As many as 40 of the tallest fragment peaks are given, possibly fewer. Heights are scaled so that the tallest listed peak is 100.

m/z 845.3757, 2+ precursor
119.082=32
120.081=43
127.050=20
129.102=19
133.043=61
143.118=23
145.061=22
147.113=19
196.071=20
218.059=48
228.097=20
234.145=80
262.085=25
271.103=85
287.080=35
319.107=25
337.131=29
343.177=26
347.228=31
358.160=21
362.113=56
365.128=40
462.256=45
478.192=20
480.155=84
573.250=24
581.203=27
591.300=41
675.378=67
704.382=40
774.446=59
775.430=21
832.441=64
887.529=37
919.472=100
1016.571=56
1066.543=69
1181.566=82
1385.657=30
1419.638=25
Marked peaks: y1 +K 147.113; y2 +S 234.145; y3 +I 347.228; y4 +D 462.256; y5 +E 591.300; y6 +L 704.382; y8 +GA 832.441; y9 +S 919.472; y10 +F 1066.543; y11 +D 1181.566; y13 +GF 1385.657; b1 +(+43.01)-T 145.061; b3 +C(+57.02)G 362.113; y1-H2O 129.102; b2-H2O 287.080; int C(+57.02)G 218.059; int LED 358.160; int C(+57.02)GF 365.128; int C(+57.02)GFD 480.155; immonium F 120.081; immonium C(cam) 133.043
Putative IDs:
- (+43.01)-TC(+57.02)GFDFSGALEDISK: 90%
PTMs: carbamylation on the N-terminus and carbamidomethylation on C2
Molecular formula: C72H108N18O27S
Monoisotopic mass: 1688.7352 Da
Bond coverage: 13 of 14
Protein: Aspartate aminotransferase, mitochondrial (Got2, P05202)
Organism: Mus musculus
Observed mass: 1688.737 Da
Residues the ladder does not order: G8-A9

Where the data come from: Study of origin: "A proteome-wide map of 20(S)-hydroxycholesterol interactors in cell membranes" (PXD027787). The sample derives from Mus musculus. Recorded for this sample: strain: NIH3T3; material: cell lysate; extract: biotinylated 20(S)-hydroxycholesterol probe pulldown. Digestion: trypsin. Method used for fragmentation: HCD.